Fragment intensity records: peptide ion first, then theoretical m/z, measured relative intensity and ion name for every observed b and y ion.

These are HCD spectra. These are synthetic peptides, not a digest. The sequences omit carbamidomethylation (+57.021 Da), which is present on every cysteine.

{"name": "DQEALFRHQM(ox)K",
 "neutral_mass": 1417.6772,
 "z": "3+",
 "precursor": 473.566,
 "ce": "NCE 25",
 "mass": [244.093, 294.148, 358.187, 373.135, 422.207, 431.721, 444.173, 488.263, 523.782, 588.303, 652.332],
 "intensity": [26, 2, 1, 4, 1, 8, 1, 15, 40, 100, 2],
 "assignment": ["b2", "y2", "y5^2", "b3", "y3", "y6^2", "b4", "y7^2", "y8^2", "y9^2", "y10^2"]}

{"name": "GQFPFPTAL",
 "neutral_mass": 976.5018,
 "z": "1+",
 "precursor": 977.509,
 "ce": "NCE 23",
 "mass": [186.087, 333.156, 401.239, 430.208, 548.308, 577.277, 645.361, 674.330, 775.377, 792.429, 846.414],
 "intensity": [2, 7, 58, 4, 2, 17, 100, 3, 13, 29, 26],
 "assignment": ["b2", "b3", "y4", "b4", "y5", "b5", "y6", "b6", "b7", "y7", "b8"]}

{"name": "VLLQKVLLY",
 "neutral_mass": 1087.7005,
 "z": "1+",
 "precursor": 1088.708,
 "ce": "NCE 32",
 "mass": [213.160, 295.165, 326.244, 454.302, 582.397, 635.413, 681.466, 763.471, 794.550, 876.555, 907.634],
 "intensity": [42, 1, 29, 23, 45, 13, 100, 2, 58, 2, 31],
 "assignment": ["b2", "y2", "b3", "b4", "b5", "y5", "b6", "y6", "b7", "y7", "b8"]}

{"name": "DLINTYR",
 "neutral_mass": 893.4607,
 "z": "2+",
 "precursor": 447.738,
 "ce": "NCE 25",
 "mass": [175.119, 229.118, 333.682, 338.182, 342.202, 439.230, 553.273, 666.357],
 "intensity": [3, 47, 10, 4, 5, 16, 100, 92],
 "assignment": ["y1", "b2", "y5^2", "y2", "b3", "y3", "y4", "y5"]}

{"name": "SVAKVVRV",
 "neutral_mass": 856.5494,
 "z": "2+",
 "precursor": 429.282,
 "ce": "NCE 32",
 "mass": [187.108, 258.145, 274.187, 300.713, 336.232, 370.742, 373.256, 385.766, 472.324, 485.308, 600.419, 671.456, 770.525],
 "intensity": [37, 5, 5, 13, 30, 4, 28, 7, 68, 3, 40, 100, 1],
 "assignment": ["b2", "b3", "y2", "y5^2", "y6^2", "b7^2", "y3", "y7^2", "y4", "b5", "y5", "y6", "y7"]}

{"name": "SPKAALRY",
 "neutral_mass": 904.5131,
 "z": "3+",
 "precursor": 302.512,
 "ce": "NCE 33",
 "mass": [157.097, 182.081, 185.092, 228.134, 313.187, 338.182, 361.221, 384.224, 451.266, 455.261, 522.303, 593.341, 721.436],
 "intensity": [11, 4, 3, 4, 3, 39, 4, 11, 35, 5, 28, 100, 44],
 "assignment": ["b3^2", "y1", "b2", "b5^2", "b3", "y2", "y6^2", "b4", "y3", "b5", "y4", "y5", "y6"]}